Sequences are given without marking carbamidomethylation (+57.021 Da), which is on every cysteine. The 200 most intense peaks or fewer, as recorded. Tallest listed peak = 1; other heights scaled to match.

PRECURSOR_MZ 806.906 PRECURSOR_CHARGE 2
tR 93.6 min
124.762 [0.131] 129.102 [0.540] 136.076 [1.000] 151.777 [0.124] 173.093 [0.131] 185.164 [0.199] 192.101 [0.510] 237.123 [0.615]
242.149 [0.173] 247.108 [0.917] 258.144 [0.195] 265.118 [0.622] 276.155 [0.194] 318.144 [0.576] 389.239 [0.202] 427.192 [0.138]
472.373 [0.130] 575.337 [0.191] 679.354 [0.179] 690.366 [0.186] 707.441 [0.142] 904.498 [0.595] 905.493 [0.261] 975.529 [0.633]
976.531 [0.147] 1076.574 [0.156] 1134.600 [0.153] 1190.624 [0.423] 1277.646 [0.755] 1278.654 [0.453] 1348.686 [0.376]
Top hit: YTASGGTATLDSVIEK, firm
Mods: none | Calculated mass: 1611.7992 Da | Backbone bonds with an ion: 10 of 15 | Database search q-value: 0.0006 | Neutral mass: 1611.797 Da | Order not fixed by the main ion series: Y1-T2, T9-L10, S12-V13, E15-K16
Interpreted peaks: y2 = 276.155, y3 = 389.239, y5 = 575.337, y6 = 690.366, y8 = 904.498, y9 = 975.529, y10 = 1076.574, y12 = 1190.624, y13 = 1277.646, y14 = 1348.686, b2 = 265.118, y1-H2O = 129.102, y2-H2O = 258.144, b2-H2O = 247.108, b3-H2O = 318.144, a2 = 237.123, TA internal = 173.093, Imm-Y = 136.076, y8 13C = 905.493, y9 13C = 976.531, y13 13C = 1278.654

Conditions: The sample: organism: microbial mat metagenome (Epsilon- and Gammaproteobacteria); material: filamentous microbial biofilm; setting: shallow-water marine gas vent, about 3 m depth; extract: total protein, Laemmli buffer and urea, in-gel trypsin digest; method: label-free nanoLC-MS/MS, C18, Q Exactive HF, data-dependent acquisition. Enzyme used for proteolysis: trypsin.